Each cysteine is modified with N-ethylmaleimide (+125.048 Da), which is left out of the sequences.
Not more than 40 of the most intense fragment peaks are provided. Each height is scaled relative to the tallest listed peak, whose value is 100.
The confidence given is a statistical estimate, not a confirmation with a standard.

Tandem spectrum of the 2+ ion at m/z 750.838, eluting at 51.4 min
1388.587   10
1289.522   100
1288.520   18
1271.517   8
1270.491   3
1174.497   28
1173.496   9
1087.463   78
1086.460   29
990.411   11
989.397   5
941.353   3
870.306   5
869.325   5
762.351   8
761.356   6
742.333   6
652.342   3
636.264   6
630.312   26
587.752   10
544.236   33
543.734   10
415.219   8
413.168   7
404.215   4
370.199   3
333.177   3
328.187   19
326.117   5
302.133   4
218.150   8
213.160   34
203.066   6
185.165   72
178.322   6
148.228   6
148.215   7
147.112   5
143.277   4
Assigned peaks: 147.112 y1, 185.165 a2, 203.066 int DS, 213.160 b2, 218.150 y2, 302.133 int VDS, 326.117 int PC, 328.187 b3, 333.177 y3, 404.215 y4, 413.168 int PEAD, 415.219 b4, 543.734 y9 2+, 630.312 y6, 742.333 prec-NH3 2+, 761.356 y7, 1086.460 y9, 1173.496 y10, 1288.520 y11
Peptide candidates:
1. IVDSPCMPEADAK, near certain, 99%
PTMs: only the fixed ones; Chemical formula: C63H101N15O23S2; Intensity explained: 45%; Bond coverage: 9 of 12; Residues whose order the peaks leave open: I1-V2, P5-C6, P8-E9

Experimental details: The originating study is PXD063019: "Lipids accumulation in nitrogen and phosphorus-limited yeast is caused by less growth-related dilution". Organisms in this study: Yarrowia lipolytica and Rhodotorula toruloides. The sample: strain: IFO0880; material: cells; method: label-free data-dependent acquisition, Orbitrap Fusion Lumos. Proteins were digested with trypsin. Fragmentation technique: HCD.